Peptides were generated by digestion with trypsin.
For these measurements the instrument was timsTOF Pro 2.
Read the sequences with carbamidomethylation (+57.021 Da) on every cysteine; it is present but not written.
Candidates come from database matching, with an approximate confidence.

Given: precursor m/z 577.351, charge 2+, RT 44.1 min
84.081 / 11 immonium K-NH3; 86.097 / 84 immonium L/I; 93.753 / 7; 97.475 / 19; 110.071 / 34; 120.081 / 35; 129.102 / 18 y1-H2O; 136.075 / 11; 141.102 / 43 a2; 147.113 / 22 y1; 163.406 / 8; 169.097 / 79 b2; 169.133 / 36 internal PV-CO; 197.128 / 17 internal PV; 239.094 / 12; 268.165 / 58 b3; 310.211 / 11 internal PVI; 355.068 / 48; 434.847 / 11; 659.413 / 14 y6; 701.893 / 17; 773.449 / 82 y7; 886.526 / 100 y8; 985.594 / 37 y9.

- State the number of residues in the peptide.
  Number of residues: 11.

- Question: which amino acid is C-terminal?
  Lysine [K].

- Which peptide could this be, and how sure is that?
  APVINTAQLVK
ID confidence: almost certain

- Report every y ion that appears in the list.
  y1, y6, y7, y8 and y9.